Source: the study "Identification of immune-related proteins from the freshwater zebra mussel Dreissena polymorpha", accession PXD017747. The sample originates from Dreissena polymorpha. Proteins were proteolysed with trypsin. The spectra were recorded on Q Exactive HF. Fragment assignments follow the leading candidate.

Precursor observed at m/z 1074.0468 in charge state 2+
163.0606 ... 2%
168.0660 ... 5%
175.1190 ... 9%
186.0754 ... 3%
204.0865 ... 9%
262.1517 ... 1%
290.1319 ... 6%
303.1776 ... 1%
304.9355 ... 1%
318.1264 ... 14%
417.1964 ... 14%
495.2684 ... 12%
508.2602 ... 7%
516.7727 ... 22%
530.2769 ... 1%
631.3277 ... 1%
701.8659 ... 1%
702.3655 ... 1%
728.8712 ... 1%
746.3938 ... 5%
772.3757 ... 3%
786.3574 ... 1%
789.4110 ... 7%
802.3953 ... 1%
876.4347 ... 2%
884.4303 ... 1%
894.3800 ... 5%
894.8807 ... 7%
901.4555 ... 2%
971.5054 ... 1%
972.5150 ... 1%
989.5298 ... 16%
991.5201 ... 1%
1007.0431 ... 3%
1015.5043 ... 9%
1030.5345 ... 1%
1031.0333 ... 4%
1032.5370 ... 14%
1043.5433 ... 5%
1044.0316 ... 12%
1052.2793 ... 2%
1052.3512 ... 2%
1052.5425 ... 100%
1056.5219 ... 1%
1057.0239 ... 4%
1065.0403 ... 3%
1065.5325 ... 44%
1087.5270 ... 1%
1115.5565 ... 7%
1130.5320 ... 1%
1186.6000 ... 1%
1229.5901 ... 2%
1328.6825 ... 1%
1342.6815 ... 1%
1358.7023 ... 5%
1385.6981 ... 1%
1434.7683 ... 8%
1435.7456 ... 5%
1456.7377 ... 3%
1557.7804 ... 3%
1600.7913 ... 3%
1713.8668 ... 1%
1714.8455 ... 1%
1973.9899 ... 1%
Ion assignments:
ion	m/z
y_1	175.1190
y_2	262.1517
a_2	290.1319
b_2	318.1264
b_3	417.1964
b_4	530.2769
b_5	631.3277
y_12^2+	701.8659
y_12^2+ iso1	702.3655
y_6-NH3	772.3757
y_6	789.4110
b_7	802.3953
b_8-NH3	884.4303
b_8	901.4555
y_8-NH3	1015.5043
y_8	1032.5370
parent-H2O^2+	1065.0403
parent-NH3^2+	1065.5325
b_10	1115.5565
y_9-NH3	1130.5320
y_11-NH3	1328.6825
b_12	1358.7023
y_12-NH3	1385.6981
y_14-NH3	1600.7913
y_15-NH3	1713.8668
b_15	1714.8455
Candidates, best first:
- MWVLTNGVVDSRPC[Carbamidomethyl]VK[Carbamyl]SR [90%]
Calculated mass: 2146.0776 Da
Precursor mass error: +0.7 ppm
Explained intensity: 37%
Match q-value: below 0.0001
Taxon: Dreissena polymorpha
Neutral mass: 2146.079 Da